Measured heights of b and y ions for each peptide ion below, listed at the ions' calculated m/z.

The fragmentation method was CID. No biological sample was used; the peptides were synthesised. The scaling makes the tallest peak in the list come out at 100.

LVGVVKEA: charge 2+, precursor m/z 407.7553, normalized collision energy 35
213.160: 35 <b(2)>
270.181: 2 <b(3)>
347.193: 5 <y(3)>
363.231: 5 <b(7)^2>
369.250: 13 <b(4)>
446.261: 19 <y(4)>
468.318: 3 <b(5)>
545.329: 2 <y(5)>
596.413: 4 <b(6)>
602.351: 100 <y(6)>
701.419: 2 <y(7)>
725.456: 3 <b(7)>

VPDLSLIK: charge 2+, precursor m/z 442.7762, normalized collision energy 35
197.128: 3 <b(2)>
312.155: 1 <b(3)>
393.242: 100 <y(7)^2>
425.239: 4 <b(4)>
460.313: 3 <y(4)>
573.397: 3 <y(5)>
688.424: 15 <y(6)>
738.440: 3 <b(7)>
785.477: 18 <y(7)>

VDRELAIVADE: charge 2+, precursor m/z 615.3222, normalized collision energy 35
263.087: 35 <y(2)>
334.124: 55 <y(3)>
371.204: 40 <b(3)>
399.229: 40 <b(7)^2>
433.193: 60 <y(4)>
448.764: 25 <b(8)^2>
484.282: 65 <b(9)^2>
500.246: 90 <b(4)>
508.275: 25 <y(9)^2>
541.796: 30 <b(10)^2>
546.277: 35 <y(5)>
565.788: 85 <y(10)^2>
684.367: 40 <b(6)>
730.398: 25 <y(7)>
797.452: 100 <b(7)>
859.441: 30 <y(8)>
896.520: 100 <b(8)>
967.557: 75 <b(9)>
1015.542: 10 <y(9)>
1082.584: 25 <b(10)>
1130.569: 5 <y(10)>

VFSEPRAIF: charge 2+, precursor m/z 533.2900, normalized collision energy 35
166.086: 5 <y(1)>
247.144: 30 <b(2)>
279.170: 2 <y(2)>
334.176: 6 <b(3)>
410.222: 3 <y(7)^2>
450.751: 25 <b(8)^2>
463.219: 13 <b(4)>
483.756: 10 <y(8)^2>
506.309: 3 <y(4)>
603.361: 44 <y(5)>
716.373: 1 <b(6)>
732.404: 10 <y(6)>
787.410: 3 <b(7)>
819.436: 100 <y(7)>
900.494: 19 <b(8)>
966.504: 3 <y(8)>

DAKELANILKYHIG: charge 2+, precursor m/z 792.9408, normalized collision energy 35
326.182: 5 <y(3)>
444.209: 5 <b(4)>
489.246: 6 <y(4)>
514.798: 1 <y(9)^2>
557.293: 5 <b(5)>
571.340: 8 <y(10)^2>
617.341: 11 <y(5)>
628.330: 7 <b(6)>
630.353: 1 <b(11)^2>
635.861: 2 <y(11)^2>
698.883: 60 <b(12)^2>
699.909: 33 <y(12)^2>
730.425: 14 <y(6)>
735.427: 22 <y(13)^2>
742.373: 8 <b(7)>
755.425: 100 <b(13)^2>
843.509: 3 <y(7)>
855.457: 7 <b(8)>
957.552: 8 <y(8)>
968.541: 8 <b(9)>
1028.589: 8 <y(9)>
1096.636: 7 <b(10)>
1141.673: 6 <y(10)>
1259.699: 5 <b(11)>
1270.715: 4 <y(11)>

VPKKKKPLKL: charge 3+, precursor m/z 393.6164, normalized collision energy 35
132.102: 2 <y(1)>
197.128: 3 <b(2)>
235.670: 4 <y(4)^2>
260.197: 2 <y(2)>
291.210: 5 <b(5)^2>
299.718: 3 <y(5)^2>
325.223: 1 <b(3)>
355.258: 18 <b(6)^2>
363.765: 3 <y(6)^2>
373.281: 2 <y(3)>
427.813: 4 <y(7)^2>
453.318: 2 <b(4)>
460.326: 2 <b(8)^2>
470.334: 13 <y(4)>
491.860: 19 <y(8)^2>
524.374: 40 <b(9)^2>
540.387: 100 <y(9)^2>
581.413: 2 <b(5)>
598.429: 3 <y(5)>
709.508: 1 <b(6)>
726.524: 1 <y(6)>
854.619: 2 <y(7)>

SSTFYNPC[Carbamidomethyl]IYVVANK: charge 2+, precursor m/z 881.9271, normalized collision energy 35
261.156: 1 <y(2)>
332.193: 8 <y(3)>
423.187: 2 <b(4)>
431.261: 9 <y(4)>
530.330: 6 <y(5)>
532.284: 3 <y(9)^2>
586.251: 5 <b(5)>
589.305: 2 <y(10)^2>
670.837: 1 <y(11)^2>
693.393: 14 <y(6)>
700.294: 12 <b(6)>
744.371: 4 <y(12)^2>
794.895: 6 <y(13)^2>
797.346: 1 <b(7)>
806.477: 2 <y(7)>
966.508: 3 <y(8)>
1063.560: 100 <y(9)>
1070.461: 6 <b(9)>
1177.603: 48 <y(10)>
1233.525: 3 <b(10)>
1332.593: 7 <b(11)>
1340.667: 18 <y(11)>
1431.661: 9 <b(12)>
1487.735: 2 <y(12)>
1502.698: 2 <b(13)>
1616.741: 2 <b(14)>

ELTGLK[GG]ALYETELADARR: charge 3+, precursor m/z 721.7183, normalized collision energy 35
243.134: 1 <b(2)>
351.206: 2 <y(6)^2>
402.257: 2 <y(3)>
466.251: 4 <y(8)^2>
514.287: 5 <b(5)>
530.773: 4 <y(9)^2>
588.321: 14 <y(5)>
612.304: 16 <y(10)^2>
668.846: 22 <y(11)^2>
701.405: 4 <y(6)>
704.365: 100 <y(12)^2>
756.425: 1 <b(6)>
825.434: 41 <y(13)^2>
881.976: 12 <y(14)^2>
910.487: 23 <y(15)^2>
961.010: 15 <y(16)^2>
1017.553: 2 <y(17)^2>

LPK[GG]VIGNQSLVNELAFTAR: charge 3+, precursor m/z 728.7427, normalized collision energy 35
227.145: 5 <b(3)^2>
246.156: 5 <y(2)>
283.158: 2 <y(5)^2>
339.700: 4 <y(6)^2>
347.204: 21 <y(3)>
453.282: 6 <b(3)>
461.243: 5 <y(8)^2>
482.782: 5 <b(8)^2>
494.272: 90 <y(4)>
510.777: 7 <y(9)^2>
526.298: 11 <b(9)^2>
552.350: 8 <b(4)>
565.309: 100 <y(5)>
567.319: 12 <y(10)^2>
582.840: 37 <b(10)^2>
610.835: 4 <y(11)^2>
632.375: 62 <b(11)^2>
665.434: 16 <b(5)>
674.865: 5 <y(12)^2>
678.393: 58 <y(6)>
689.396: 20 <b(12)^2>
722.456: 2 <b(6)>
753.917: 34 <b(13)^2>
760.397: 7 <y(14)^2>
807.436: 24 <y(7)>
810.459: 50 <b(14)^2>
816.939: 4 <y(15)^2>
836.499: 16 <b(7)>
845.978: 72 <b(15)^2>
866.473: 4 <y(16)^2>
919.512: 20 <b(16)^2>
921.479: 71 <y(8)>
964.557: 7 <b(8)>
970.036: 14 <b(17)^2>
987.542: 7 <y(17)^2>
1005.555: 6 <b(18)^2>
1020.547: 33 <y(9)>
1051.589: 4 <b(9)>
1133.631: 7 <y(10)>
1164.674: 7 <b(10)>
1220.663: 4 <y(11)>
1263.742: 4 <b(11)>